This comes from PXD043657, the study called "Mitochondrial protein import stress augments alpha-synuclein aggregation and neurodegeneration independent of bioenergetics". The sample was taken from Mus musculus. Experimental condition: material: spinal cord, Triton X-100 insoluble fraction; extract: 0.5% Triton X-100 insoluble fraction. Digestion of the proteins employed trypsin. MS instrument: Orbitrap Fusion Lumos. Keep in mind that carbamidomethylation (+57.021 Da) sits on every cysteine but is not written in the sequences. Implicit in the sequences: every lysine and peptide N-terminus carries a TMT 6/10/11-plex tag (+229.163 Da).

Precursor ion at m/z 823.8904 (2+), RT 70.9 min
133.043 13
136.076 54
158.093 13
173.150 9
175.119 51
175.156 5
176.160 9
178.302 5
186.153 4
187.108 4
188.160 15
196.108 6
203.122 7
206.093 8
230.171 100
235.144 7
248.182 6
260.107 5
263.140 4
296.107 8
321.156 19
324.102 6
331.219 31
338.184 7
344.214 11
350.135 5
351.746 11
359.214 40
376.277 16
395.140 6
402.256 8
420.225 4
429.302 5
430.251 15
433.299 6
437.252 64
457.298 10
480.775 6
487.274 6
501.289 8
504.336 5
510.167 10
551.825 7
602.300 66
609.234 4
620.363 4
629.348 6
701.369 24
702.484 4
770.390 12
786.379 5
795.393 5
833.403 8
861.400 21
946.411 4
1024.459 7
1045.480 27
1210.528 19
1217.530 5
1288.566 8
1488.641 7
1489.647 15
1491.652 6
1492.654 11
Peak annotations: 133.043 imm. C(cam); 136.076 imm. Y; 158.093 y1-NH3; 175.119 y1; 230.171 whole tag; 235.144 internal VY-CO; 260.107 internal VC; 263.140 internal VY; 296.107 internal CY-CO; 321.156 y2-NH3; 324.102 internal CY; 331.219 a1; 338.184 y2; 350.135 internal YAD; 359.214 b1; 395.140 internal CYA; 402.256 a2; 420.225 y3-NH3; 430.251 b2; 437.252 y3; 487.274 b3; 510.167 internal CYAD; 602.300 b4; 701.369 b5; 786.379 y6; 833.403 a6; 861.400 b6; 946.411 y7; 1024.459 b7; 1045.480 y8; 1210.528 b9; 1217.530 y10; 1288.566 y11
ID: EAGDVCYADVYR, secure, 99%
Mods: only the fixed ones | Precursor mass error: +3.2 ppm | Backbone bonds with an ion: 10 of 11 | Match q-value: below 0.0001 | Source protein: Serine/arginine-rich splicing factor 1 (Srsf1, Q6PDM2) | Position in protein: 143-154 | Taxon: Mus musculus | Measured neutral mass: 1645.766 Da | Residues the ladder does not order: A8-D9